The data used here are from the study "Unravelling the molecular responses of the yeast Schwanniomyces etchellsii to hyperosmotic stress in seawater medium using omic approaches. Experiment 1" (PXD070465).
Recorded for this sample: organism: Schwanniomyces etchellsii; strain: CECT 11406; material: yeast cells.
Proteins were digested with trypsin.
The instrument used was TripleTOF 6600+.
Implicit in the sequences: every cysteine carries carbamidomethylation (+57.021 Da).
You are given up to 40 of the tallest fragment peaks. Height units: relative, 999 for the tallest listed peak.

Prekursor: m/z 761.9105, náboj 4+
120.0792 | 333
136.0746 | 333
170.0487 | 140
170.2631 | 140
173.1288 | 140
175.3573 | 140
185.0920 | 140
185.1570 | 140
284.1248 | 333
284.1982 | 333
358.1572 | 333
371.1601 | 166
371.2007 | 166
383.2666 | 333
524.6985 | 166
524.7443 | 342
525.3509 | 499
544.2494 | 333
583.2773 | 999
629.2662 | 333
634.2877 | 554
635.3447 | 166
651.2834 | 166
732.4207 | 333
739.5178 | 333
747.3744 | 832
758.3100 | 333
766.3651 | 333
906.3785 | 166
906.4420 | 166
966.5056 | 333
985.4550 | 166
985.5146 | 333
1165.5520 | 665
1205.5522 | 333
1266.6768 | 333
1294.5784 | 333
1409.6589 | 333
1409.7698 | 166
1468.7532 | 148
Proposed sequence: VAIVLALGIPADIYLIDEPSAYLDSEQR
ID confidence: 60%
Alternative assignments: something unlisted, 40%
Precursor neutral mass: 3043.613 Da
What each peak is:
- y10²⁺, 583.2773
- y6, 747.3744
- y10, 1165.5520
- y5, 634.2877
- imm Y, 136.0746
- PAD internal, 284.1248
- b3, 284.1982
- b4, 383.2666
- y11, 1294.5784